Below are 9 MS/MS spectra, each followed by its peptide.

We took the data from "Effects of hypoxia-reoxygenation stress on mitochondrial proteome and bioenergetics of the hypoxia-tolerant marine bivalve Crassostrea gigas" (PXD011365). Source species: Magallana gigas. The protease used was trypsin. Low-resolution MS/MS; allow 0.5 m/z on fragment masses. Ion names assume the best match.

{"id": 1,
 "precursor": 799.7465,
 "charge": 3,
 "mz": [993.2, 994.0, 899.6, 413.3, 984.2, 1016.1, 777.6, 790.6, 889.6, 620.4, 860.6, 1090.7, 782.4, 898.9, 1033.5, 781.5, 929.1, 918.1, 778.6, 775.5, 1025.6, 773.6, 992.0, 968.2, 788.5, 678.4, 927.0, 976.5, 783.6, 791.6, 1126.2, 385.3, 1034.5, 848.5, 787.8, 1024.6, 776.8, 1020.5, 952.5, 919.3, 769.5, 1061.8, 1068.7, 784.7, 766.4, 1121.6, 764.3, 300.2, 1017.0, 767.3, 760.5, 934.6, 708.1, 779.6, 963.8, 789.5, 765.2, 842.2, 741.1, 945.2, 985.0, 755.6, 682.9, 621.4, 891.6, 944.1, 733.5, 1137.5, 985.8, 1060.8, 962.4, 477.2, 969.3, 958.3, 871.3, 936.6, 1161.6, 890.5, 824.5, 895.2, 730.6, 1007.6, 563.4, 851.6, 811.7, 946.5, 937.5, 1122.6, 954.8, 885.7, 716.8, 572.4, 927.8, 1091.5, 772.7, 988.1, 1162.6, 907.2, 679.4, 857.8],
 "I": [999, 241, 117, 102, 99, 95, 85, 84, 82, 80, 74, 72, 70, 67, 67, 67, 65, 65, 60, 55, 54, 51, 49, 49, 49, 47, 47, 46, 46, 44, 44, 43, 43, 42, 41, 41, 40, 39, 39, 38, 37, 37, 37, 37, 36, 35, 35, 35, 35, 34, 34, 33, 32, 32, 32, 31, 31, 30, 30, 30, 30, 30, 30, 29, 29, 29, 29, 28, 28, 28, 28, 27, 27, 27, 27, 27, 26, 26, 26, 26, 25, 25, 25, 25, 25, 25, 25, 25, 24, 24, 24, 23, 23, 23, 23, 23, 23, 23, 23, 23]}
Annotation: 993.2: y20(2+) | 413.3: b4 | 984.2: y20-18(2+) | 1016.1: b21-18(2+) | 777.6: b8 | 889.6: b18(2+) | 620.4: y6 | 976.5: y10 | 848.5: y8 | 300.2: b3 | 621.4: y6+i | 733.5: y7 | 1161.6: y12 | 563.4: y5 | 1162.6: y12+i
Top hit: ANNIPPAVC(+57.02)SLVQGGADIGTLMAK
Probability correct: 99%
Molecular formula: C102H173N29O33S2

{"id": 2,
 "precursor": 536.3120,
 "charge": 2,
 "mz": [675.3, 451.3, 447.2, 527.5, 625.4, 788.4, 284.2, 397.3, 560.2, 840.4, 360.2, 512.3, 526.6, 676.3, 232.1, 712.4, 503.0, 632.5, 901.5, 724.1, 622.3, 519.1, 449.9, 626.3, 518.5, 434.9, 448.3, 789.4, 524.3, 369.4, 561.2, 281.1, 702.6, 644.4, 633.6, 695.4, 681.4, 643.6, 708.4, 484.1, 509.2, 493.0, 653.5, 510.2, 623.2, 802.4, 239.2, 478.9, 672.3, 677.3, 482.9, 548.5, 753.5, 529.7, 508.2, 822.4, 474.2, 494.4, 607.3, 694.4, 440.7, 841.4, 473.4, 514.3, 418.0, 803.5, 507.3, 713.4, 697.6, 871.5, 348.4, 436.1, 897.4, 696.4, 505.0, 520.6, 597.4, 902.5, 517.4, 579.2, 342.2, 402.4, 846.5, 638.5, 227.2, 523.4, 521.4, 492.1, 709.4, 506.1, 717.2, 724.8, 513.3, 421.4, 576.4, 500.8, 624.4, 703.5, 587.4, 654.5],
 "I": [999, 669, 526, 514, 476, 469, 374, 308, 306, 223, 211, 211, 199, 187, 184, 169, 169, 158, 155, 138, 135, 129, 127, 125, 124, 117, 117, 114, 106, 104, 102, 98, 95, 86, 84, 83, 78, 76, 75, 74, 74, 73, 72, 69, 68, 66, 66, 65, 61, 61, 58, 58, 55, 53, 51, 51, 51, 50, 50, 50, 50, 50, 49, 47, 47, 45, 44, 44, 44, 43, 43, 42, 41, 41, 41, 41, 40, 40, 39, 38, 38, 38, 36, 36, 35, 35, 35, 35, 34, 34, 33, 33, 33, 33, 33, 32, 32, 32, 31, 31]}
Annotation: 675.3: y6 | 451.3: y8(2+) | 447.2: y4 | 527.5: p-18(2+) | 625.4: b6 | 788.4: y7 | 284.2: b3 | 397.3: b4 | 560.2: y5 | 840.4: b8 | 360.2: y3 | 512.3: b5 | 676.3: y6+i | 232.1: y2 | 712.4: b7 | 901.5: y8 | 626.3: b6+i | 448.3: y4+i | 789.4: y7+i | 369.4: a4 | 561.2: y5+i | 607.3: b6-18 | 694.4: b7-18 | 841.4: b8+i | 713.4: b7+i | 897.4: b9 | 902.5: y8+i | 513.3: b5+i
Top hit: GILLDISQGR
Probability correct: 99%
Molecular formula: C46H82N14O15

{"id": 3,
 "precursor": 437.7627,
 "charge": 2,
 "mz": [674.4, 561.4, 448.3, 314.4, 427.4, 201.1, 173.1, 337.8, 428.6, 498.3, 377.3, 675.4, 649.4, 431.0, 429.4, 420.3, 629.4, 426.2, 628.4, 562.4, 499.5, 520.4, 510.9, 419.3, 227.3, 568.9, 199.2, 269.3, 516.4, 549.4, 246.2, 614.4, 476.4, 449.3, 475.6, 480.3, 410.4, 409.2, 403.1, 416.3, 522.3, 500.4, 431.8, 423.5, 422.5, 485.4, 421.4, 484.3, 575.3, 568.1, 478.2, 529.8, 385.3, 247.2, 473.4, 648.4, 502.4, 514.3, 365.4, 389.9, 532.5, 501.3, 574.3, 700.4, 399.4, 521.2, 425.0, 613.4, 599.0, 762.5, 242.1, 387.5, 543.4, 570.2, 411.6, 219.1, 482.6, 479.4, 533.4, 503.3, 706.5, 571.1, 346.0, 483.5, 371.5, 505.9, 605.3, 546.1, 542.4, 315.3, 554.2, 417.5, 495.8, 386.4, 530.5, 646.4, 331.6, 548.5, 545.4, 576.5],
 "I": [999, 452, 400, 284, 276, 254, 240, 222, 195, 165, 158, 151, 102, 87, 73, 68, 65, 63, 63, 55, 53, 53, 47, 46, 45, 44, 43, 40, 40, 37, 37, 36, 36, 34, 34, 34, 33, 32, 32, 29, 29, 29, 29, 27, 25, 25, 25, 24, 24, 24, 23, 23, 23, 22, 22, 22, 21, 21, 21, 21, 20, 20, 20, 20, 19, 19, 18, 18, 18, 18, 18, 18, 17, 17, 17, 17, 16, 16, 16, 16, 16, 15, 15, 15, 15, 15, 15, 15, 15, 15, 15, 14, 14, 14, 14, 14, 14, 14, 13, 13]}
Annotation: 674.4: y6 | 561.4: y5 | 448.3: y4 | 314.4: b3 | 427.4: b4 | 201.1: b2 | 173.1: a2 | 337.8: y6(2+) | 498.3: b5 | 377.3: y3 | 675.4: y6+i | 629.4: b6 | 562.4: y5+i | 246.2: y2 | 449.3: y4+i | 480.3: b5-18 | 700.4: b7
Top hit: SIILAMAR
Probability correct: 99%
Molecular formula: C38H71N11O10S

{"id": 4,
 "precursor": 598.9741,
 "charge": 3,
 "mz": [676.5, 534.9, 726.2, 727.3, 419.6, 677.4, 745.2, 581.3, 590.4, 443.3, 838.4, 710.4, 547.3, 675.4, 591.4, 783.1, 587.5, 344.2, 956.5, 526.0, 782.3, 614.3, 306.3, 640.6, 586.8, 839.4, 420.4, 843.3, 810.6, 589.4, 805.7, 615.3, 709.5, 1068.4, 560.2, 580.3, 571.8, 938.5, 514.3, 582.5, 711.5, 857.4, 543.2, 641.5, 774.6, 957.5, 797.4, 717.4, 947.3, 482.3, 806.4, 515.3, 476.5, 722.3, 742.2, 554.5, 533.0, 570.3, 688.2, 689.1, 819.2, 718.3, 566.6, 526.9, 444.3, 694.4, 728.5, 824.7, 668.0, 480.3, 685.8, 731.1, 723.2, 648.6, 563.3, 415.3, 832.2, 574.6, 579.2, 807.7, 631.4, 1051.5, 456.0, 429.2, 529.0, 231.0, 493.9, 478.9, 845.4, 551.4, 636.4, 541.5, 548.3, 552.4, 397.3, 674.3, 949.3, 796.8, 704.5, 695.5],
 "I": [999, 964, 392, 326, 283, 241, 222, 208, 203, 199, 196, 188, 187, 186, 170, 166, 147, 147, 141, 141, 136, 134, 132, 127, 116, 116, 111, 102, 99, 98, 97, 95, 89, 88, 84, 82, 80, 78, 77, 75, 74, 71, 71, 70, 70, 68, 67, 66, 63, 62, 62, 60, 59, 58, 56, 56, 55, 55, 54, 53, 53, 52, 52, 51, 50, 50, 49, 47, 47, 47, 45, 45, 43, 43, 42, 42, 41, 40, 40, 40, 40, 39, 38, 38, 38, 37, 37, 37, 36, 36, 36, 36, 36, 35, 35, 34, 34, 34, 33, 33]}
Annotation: 534.9: y8(2+) | 581.3: y4 | 710.4: y5 | 526.0: y8-18(2+) | 614.3: b6 | 805.7: y13(2+) | 1068.4: y8 | 938.5: b9 | 582.5: y4+i | 711.5: y5+i | 857.4: y6 | 480.3: y3
Top hit: ALSNLDIPNFETFWK
Probability correct: 99%
Molecular formula: C85H123N19O24

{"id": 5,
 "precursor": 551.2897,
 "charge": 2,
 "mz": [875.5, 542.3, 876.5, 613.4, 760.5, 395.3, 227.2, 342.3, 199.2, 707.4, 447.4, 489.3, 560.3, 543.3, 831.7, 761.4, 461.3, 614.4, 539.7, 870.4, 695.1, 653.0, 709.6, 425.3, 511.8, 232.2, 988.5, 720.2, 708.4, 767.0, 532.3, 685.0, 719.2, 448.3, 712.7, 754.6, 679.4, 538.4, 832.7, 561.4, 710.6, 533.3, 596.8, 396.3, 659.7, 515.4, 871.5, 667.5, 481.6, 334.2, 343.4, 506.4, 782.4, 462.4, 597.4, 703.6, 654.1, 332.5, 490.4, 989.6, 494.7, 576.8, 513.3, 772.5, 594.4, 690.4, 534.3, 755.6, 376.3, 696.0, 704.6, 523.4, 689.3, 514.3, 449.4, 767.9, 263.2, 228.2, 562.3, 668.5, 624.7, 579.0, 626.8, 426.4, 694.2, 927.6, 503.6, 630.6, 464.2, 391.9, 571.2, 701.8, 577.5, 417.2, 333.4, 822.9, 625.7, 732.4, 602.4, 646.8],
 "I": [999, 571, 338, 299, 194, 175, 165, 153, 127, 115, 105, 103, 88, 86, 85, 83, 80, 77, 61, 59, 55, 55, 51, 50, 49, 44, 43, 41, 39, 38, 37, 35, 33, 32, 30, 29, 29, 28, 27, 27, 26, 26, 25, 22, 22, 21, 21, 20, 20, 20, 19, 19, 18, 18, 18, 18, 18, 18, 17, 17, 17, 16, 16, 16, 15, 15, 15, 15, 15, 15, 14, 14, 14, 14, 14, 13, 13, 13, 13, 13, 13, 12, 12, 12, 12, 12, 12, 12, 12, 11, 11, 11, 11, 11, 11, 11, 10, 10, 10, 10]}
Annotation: 875.5: y7 | 876.5: y7+i | 613.4: y5 | 760.5: y6 | 395.3: y3 | 227.2: b2 | 342.3: b3 | 199.2: a2 | 707.4: b6 | 489.3: b4 | 560.3: b5 | 761.4: y6+i | 461.3: a4 | 614.4: y5+i | 870.4: b7 | 232.2: y2 | 988.5: y8 | 708.4: b6+i | 532.3: a5 | 679.4: a6 | 561.4: b5+i | 396.3: y3+i | 871.5: b7+i | 490.4: b4+i | 989.6: y8+i
Top hit: ILDFAFYGR
Probability correct: 99%
Molecular formula: C54H76N12O13

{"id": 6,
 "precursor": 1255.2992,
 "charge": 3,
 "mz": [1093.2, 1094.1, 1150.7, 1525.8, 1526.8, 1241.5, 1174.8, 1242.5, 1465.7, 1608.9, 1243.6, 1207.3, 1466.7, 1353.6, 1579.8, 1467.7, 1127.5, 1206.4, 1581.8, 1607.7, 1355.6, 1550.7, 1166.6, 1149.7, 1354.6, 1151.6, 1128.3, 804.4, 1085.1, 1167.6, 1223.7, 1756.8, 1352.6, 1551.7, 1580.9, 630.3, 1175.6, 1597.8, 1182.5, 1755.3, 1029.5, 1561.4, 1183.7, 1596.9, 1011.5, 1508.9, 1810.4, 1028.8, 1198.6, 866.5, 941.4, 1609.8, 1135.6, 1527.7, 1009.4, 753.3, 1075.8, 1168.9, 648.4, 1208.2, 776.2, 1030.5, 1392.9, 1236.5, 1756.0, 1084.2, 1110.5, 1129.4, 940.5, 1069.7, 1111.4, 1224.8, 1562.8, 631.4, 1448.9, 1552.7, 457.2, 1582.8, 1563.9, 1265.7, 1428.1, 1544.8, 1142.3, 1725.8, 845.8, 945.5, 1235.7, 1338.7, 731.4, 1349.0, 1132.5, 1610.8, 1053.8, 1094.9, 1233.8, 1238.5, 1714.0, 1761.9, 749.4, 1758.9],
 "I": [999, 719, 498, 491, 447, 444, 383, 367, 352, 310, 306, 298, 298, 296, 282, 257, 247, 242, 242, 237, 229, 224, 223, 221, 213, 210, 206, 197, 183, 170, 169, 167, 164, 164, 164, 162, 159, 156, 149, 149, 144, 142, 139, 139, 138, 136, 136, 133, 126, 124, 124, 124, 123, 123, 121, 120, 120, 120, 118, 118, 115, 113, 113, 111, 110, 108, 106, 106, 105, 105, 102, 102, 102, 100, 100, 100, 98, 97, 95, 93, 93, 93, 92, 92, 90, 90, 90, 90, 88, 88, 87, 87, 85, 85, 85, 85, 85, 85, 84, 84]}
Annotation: 1093.2: y21(2+) | 1241.5: y12 | 1174.8: y33(3+) | 1242.5: y12+i | 1465.7: b13 | 1466.7: b13+i | 1579.8: b14 | 1127.5: y11 | 1607.7: y16 | 1550.7: y15 | 1354.6: y13 | 1128.3: y11+i | 1352.6: b12 | 1551.7: y15+i | 1580.9: b14+i | 630.3: y6-18 | 1182.5: b10 | 1183.7: b10+i | 1009.4: y19(2+) | 648.4: y6 | 1236.5: b11-17 | 1110.5: y11-17 | 457.2: y4-17 | 1338.7: b25-18(2+) | 731.4: y7-18 | 749.4: y7
Top hit: ELPDEDKIELAVINPAYVM(+15.99)GPVINGSM(+15.99)STSSEVVK
Probability correct: 90%
Molecular formula: C163H267N39O58S2

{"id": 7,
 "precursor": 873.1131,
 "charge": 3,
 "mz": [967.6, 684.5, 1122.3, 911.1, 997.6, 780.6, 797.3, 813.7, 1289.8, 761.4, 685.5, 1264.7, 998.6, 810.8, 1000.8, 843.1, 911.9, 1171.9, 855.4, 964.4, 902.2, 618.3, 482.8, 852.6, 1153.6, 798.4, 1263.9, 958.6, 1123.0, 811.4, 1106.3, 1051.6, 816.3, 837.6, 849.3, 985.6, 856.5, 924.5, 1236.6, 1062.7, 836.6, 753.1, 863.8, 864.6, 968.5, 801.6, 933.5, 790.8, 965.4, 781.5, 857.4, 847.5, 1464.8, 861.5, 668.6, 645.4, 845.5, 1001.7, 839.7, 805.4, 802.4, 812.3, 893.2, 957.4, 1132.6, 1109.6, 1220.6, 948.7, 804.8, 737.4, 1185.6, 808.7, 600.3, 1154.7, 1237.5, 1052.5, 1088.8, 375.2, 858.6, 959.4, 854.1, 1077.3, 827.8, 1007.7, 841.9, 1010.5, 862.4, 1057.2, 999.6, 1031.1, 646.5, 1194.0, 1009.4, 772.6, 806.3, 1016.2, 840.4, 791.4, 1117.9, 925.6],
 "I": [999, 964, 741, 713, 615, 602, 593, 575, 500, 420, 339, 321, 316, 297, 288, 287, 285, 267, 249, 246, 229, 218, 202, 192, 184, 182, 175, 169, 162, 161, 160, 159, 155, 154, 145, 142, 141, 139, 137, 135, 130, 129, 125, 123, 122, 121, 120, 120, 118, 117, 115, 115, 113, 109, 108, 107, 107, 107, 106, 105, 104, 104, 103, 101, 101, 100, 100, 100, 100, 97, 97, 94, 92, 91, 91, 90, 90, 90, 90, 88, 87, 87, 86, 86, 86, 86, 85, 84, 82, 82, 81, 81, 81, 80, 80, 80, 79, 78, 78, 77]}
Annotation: 967.6: b20(2+) | 684.5: y6 | 1122.3: b23(2+) | 911.1: b19(2+) | 997.6: y9 | 797.3: y7 | 761.4: b16(2+) | 685.5: y6+i | 1264.7: y12-17 or y25-18(2+) | 998.6: y9+i | 810.8: b17(2+) | 1000.8: y19(2+) | 618.3: b7 | 1153.6: y11 | 798.4: y7+i | 957.4: y18(2+) | 1154.7: y11+i | 375.2: y3 | 1057.2: y20(2+) | 1016.2: b21(2+)
Top hit: ASTGGMISMNDGTLQGVEALPLVVEK
Probability correct: 90%
Molecular formula: C111H189N29O39S2

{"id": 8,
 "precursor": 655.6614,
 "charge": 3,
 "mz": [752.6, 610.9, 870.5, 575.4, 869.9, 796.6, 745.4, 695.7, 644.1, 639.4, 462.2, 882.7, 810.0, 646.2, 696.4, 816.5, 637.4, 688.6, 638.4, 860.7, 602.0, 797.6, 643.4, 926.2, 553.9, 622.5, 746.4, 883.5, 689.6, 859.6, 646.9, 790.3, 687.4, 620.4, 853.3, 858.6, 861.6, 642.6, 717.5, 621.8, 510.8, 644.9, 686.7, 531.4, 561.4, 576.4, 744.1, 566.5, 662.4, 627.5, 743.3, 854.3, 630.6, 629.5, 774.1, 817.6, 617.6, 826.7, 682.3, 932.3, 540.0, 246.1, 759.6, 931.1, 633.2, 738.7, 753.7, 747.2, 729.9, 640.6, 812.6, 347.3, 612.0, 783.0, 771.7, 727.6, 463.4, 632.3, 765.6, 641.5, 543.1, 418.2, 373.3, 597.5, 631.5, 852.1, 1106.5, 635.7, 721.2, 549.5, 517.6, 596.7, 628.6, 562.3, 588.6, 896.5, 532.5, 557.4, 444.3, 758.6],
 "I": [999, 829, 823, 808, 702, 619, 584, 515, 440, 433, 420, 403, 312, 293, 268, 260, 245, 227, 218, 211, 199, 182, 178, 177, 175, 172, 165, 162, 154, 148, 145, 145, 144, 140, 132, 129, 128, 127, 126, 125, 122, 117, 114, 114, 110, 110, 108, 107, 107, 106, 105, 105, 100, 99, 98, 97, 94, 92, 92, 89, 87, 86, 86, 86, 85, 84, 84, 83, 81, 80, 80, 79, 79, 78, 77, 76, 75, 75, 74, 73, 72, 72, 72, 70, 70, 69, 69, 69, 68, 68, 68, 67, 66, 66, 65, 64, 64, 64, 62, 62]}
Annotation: 752.6: b15(2+) | 610.9: b12(2+) | 575.4: y5 | 745.4: y7 | 695.7: b14(2+) | 639.4: b13(2+) | 462.2: y4 | 810.0: b16(2+) | 816.5: y8 | 688.6: y6 | 860.7: b17(2+) | 602.0: b12-18(2+) | 746.4: y7+i | 510.8: b10(2+) | 576.4: y5+i | 817.6: y8+i | 246.1: y2 | 347.3: y3 | 463.4: y4+i | 765.6: y15(2+) | 418.2: b4-18 | 373.3: y7(2+) | 444.3: y4-18
Top hit: QHIGESPAEAEAGLLDTAR
Probability correct: 99%
Molecular formula: C82H133N25O31

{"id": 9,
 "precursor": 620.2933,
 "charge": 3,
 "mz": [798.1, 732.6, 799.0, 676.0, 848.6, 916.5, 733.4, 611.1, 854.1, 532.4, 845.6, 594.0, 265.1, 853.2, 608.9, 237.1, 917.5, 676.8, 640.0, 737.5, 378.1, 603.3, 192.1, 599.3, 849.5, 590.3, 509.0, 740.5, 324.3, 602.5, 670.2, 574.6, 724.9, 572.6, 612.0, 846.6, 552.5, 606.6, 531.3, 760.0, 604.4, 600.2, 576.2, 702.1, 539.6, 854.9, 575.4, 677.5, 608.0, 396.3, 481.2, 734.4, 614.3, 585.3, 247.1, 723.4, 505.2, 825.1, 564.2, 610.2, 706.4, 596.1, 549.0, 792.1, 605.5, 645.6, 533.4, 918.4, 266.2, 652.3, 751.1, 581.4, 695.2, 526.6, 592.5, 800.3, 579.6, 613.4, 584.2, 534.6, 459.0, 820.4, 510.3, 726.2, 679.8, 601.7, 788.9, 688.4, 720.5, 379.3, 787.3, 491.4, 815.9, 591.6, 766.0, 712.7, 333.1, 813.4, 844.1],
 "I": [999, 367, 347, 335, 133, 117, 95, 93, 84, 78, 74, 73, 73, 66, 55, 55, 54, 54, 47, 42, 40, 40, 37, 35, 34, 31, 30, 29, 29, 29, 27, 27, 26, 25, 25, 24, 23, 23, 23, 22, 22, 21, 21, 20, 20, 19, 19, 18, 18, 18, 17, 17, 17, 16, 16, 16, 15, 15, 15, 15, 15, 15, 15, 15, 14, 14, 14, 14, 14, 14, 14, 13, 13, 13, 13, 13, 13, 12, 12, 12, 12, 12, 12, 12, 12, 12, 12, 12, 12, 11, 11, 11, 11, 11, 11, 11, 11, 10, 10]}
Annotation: 798.1: y13(2+) | 732.6: y12(2+) | 676.0: y11(2+) | 848.6: y14(2+) | 265.1: b2 | 237.1: a2 | 531.3: y8(2+) | 576.2: y4
Top hit: YTMLDSSNIEEC(+57.02)IKR
Probability correct: 95%
Molecular formula: C77H127N21O28S2